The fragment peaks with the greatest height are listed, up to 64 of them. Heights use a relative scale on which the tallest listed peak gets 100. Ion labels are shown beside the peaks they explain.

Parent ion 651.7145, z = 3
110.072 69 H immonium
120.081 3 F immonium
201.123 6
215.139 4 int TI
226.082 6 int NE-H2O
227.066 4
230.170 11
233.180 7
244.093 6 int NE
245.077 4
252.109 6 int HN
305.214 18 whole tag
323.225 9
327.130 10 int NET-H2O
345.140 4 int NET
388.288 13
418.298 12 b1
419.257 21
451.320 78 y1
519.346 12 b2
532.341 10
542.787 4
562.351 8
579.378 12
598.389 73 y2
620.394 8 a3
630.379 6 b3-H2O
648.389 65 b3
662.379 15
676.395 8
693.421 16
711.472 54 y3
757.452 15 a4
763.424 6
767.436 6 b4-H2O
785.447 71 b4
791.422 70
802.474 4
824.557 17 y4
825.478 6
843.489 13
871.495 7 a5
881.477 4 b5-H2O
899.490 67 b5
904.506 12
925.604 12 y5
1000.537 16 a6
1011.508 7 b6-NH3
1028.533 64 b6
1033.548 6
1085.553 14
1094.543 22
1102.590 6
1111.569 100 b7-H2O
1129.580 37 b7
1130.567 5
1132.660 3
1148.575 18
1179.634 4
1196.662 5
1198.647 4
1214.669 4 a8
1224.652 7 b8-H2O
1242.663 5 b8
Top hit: (tmtpro)-LTEHNETILFK(tmtpro) (99%)
Molecular formula: C77[13C]14H147N17[15N]4O25
Precursor error: -0.6 ppm
Explained intensity: 72%
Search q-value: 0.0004
Taxon: Python bivittatus
Observed mass: 1952.122 Da
Order taken from the database: none

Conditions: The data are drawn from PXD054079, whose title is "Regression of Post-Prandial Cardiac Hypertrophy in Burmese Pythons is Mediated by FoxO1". The sample comes from Python bivittatus. Sample details: material: heart ventricle tissue; mixed: pooled feeding timepoints (TMT multiplex). The proteins were cleaved with trypsin. Instrument for these spectra: Q Exactive HF-X. Peaks come from MaxQuant's processed lists, in which most multiply charged fragments are given as 1+.